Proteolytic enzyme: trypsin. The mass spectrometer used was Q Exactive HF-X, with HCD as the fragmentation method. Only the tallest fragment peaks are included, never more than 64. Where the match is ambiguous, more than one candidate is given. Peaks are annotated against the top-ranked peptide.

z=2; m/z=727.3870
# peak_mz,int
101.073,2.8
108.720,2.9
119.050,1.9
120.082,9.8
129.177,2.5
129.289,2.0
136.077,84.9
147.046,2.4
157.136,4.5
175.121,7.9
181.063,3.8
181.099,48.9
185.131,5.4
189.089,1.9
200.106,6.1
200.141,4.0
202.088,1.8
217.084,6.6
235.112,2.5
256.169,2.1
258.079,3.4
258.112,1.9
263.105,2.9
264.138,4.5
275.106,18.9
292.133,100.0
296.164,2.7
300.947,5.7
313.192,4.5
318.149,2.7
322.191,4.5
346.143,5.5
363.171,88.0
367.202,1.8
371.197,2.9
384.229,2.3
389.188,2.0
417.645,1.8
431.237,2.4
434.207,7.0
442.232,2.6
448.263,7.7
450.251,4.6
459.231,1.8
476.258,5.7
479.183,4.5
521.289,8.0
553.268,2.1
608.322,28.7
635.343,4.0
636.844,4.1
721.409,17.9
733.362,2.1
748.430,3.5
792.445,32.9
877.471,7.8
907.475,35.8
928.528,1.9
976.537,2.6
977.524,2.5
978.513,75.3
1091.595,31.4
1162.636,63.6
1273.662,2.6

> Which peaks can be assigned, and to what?
175.121 -> y1, 322.191 -> y2, 450.251 -> y3, 521.289 -> y4, 608.322 -> y5, 721.409 -> y6, 792.445 -> y7, 907.475 -> y8, 978.513 -> y9, 1091.595 -> y10, 1162.636 -> y11, 292.133 -> b2, 363.171 -> b3, 476.258 -> b4, 733.362 -> b7, 1273.662 -> y12-NH3, 636.844 -> y12-H2O²⁺, 275.106 -> b2-NH3, 346.143 -> b3-NH3, 459.231 -> b4-NH3, 264.138 -> a2, 448.263 -> a4, 157.136 -> int. AI-CO, 185.131 -> int. AI, 200.106 -> int. QA, 256.169 -> int. AIA, 258.112 -> int. ADA, 313.192 -> int. QAI, 371.197 -> int. AIAD, 384.229 -> int. QAIA, 434.207 -> int. SAQF, 101.073 -> immonium Q, 120.082 -> immonium F, 136.077 -> immonium Y

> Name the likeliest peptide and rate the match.
1. YQAIADAISAQFR (confidence 99%)
Further peaks fit a co-eluting peptide: TDFDVELTSAGTAK [z=2] - 217.084 -> b2, 479.183 -> b4, 635.343 -> y7, 748.430 -> y8, 877.471 -> y9, 976.537 -> y10